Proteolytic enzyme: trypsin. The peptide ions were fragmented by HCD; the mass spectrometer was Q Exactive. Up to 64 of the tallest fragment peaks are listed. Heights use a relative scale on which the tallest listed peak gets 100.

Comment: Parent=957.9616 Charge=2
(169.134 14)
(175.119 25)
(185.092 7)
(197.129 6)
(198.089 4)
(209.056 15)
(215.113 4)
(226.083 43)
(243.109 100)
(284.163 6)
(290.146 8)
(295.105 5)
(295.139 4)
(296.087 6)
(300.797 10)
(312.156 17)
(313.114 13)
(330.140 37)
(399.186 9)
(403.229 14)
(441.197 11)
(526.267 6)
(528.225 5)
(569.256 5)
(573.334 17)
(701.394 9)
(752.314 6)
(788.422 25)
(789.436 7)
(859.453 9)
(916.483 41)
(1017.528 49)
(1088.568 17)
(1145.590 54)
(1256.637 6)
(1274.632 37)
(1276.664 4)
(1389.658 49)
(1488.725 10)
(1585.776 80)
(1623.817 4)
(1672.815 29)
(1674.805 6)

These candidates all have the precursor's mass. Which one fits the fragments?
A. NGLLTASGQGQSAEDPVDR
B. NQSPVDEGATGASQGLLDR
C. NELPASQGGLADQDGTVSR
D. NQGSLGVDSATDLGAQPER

B, namely NQSPVDEGATGASQGLLDR.

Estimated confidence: 0.99
Marked peaks: 169.134 [internal-PV-CO], 175.119 [y1], 185.092 [internal-SP], 197.129 [internal-PV], 215.113 [a2], 226.083 [b2-NH3], 243.109 [b2], 284.163 [internal-SPV], 290.146 [y2], 312.156 [internal-PVD], 313.114 [b3-NH3], 330.140 [b3], 399.186 [internal-SPVD], 403.229 [y3], 441.197 [internal-PVDE], 526.267 [b5], 569.256 [internal-PVDEGA], 573.334 [y5], 701.394 [y6], 752.314 [b7-H2O], 788.422 [y7], 916.483 [y9], 1017.528 [y10], 1088.568 [y11], 1145.590 [y12], 1274.632 [y13], 1389.658 [y14], 1488.725 [y15], 1585.776 [y16], 1672.815 [y17]